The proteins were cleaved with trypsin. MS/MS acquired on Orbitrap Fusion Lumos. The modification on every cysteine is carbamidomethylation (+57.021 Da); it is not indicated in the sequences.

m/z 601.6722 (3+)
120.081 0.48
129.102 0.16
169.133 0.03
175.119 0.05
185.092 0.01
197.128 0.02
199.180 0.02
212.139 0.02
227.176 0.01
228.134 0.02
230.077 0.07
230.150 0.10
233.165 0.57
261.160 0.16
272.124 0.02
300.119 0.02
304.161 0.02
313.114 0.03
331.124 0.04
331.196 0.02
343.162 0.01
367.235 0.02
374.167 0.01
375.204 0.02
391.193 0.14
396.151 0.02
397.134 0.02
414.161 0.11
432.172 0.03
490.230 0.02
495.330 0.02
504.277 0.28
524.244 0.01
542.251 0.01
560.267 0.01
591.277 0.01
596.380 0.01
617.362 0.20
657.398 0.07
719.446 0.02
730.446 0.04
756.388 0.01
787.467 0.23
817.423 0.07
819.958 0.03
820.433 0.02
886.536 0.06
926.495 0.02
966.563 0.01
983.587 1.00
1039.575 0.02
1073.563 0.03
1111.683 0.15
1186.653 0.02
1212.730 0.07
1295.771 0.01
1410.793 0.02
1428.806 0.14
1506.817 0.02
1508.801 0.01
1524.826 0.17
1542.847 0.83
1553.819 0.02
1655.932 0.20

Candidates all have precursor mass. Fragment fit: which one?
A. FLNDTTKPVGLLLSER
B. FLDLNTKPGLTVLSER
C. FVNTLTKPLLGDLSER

Answer: A
The b and y ions that match come to 21 for A, 7 for B and 5 for C.

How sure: high
What each peak is:
- y1+, 175.119
- y2+, 304.161
- y3+, 391.193
- y4+, 504.277
- y5+, 617.362
- y6+, 730.446
- y7+, 787.467
- y8+, 886.536
- y9+, 983.587
- y10+, 1111.683
- y11+, 1212.730
- y12++, 657.398
- y13+, 1428.806
- y14+, 1542.847
- y15+, 1655.932
- b2+, 261.160
- b3+, 375.204
- b4+, 490.230
- b5+, 591.277
- b10+, 1073.563
- b11+, 1186.653
- y3-NH3+, 374.167
- y9-NH3+, 966.563
- y12-H2O+, 1295.771
- y13-H2O+, 1410.793
- y14-H2O+, 1524.826
- y15-NH3++, 819.958
- a2+, 233.165
- int. PV-CO, 169.133
- int. PV, 197.128
- int. LL-CO, 199.180
- int. TK-H2O, 212.139
- int. LL, 227.176
- int. LN, 228.134
- int. ND, 230.077
- int. TK, 230.150
- int. NDT-H2O, 313.114
- int. NDT, 331.124
- int. TTK, 331.196
- int. LND, 343.162
- int. PVGL, 367.235
- int. NDTT, 432.172
- imm(F), 120.081